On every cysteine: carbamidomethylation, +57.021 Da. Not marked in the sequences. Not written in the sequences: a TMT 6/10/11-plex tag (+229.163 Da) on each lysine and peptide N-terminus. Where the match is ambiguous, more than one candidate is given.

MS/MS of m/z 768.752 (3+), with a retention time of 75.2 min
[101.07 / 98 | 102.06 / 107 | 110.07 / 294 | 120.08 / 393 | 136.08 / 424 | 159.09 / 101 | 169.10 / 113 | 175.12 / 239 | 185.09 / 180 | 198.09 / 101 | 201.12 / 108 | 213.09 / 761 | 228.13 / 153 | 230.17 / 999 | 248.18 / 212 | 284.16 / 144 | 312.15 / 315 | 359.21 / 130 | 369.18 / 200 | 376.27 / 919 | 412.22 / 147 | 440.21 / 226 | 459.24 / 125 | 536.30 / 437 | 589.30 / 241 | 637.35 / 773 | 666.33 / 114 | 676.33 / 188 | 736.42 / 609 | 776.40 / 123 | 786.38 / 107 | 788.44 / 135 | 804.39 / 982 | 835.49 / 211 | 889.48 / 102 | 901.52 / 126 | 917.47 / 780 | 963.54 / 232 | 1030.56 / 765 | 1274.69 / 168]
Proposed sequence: ETESQLLPDVGAVVTCK [firm]
PTMs: only the fixed ones
Elemental formula: C94[13C]8H172N22[15N]2O33S
Intensity explained: 79%
Cleavages seen: 12 of 16
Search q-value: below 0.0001
From protein: Exosome complex component CSL4 (Exosc1, Q9DAA6)
Species: Mus musculus
Measured neutral mass: 2303.234 Da
What each peak is:
- 101.07: immonium Q
- 102.06: immonium E
- 185.09: int(PD-CO)
- 201.12: int(VT)
- 213.09: int(PD)
- 228.13: int(VGA)
- 230.17: whole tag
- 312.15: int(PDV)
- 359.21: b1
- 369.18: int(PDVG)
- 376.27: y1
- 440.21: int(PDVGA)
- 536.30: y2
- 589.30: b3
- 637.35: y3
- 676.33: b4
- 736.42: y4
- 776.40: a5
- 786.38: b5-H2O
- 804.39: b5
- 835.49: y5
- 889.48: a6
- 917.47: b6
- 963.54: y7
- 1030.56: b7
- 1274.69: y10

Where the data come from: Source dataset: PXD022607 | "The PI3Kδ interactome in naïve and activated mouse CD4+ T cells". Taxon: Mus musculus. Sample conditions: material: CD4+ T cell blasts; extract: streptavidin affinity purification; mixed: p110δ-AviTag vs control pull-down, unstimulated vs TCR-stimulated. Peptides were generated by digestion with trypsin. Spectra were acquired by HCD fragmentation; the instrument was Q Exactive Plus.